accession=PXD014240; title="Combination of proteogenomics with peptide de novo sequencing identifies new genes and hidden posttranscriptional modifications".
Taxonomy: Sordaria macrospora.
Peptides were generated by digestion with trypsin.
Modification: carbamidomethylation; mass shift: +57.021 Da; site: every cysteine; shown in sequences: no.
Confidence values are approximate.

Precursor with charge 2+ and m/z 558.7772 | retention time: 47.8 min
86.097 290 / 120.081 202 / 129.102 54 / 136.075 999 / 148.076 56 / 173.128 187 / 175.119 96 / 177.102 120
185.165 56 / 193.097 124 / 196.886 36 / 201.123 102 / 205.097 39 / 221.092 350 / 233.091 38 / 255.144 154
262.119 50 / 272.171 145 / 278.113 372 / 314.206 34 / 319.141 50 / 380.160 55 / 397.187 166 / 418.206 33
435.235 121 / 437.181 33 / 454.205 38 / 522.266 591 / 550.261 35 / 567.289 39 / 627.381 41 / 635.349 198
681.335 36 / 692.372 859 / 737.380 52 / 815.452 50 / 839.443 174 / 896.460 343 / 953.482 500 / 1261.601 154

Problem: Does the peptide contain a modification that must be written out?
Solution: None.

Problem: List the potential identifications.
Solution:
1) YGGFGISYPR (0.99)

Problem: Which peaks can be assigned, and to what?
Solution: {"y1 +R": 175.119, "y2 +P": 272.171, "y3 +Y": 435.235, "y4 +S": 522.266, "y5 +I": 635.349, "y6 +G": 692.372, "y7 +F": 839.443, "y8 +G": 896.460, "y9 +G": 953.482, "b2 +YG": 221.092, "b3 +G": 278.113, "y2-NH3": 255.144, "y3-NH3": 418.206, "a2": 193.097, "prec-NH3++": 550.261, "IS-CO internal": 173.128, "GF-CO internal": 177.102, "IS internal": 201.123, "GF internal": 205.097, "GGF internal": 262.119, "GGFG internal": 319.141, "immonium L/I": 86.097, "immonium F": 120.081, "immonium Y": 136.075}

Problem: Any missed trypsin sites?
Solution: Missed cleavages: none.

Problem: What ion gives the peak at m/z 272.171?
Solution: m/z: 272.171 | Ion: y2 | Description: the last 2 residues (PR), charge 1+

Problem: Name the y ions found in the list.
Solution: y1, y2, y3, y4, y5, y6, y7, y8 and y9.

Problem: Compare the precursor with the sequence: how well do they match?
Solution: Expected m/z 558.7773; deviation -0.1 ppm.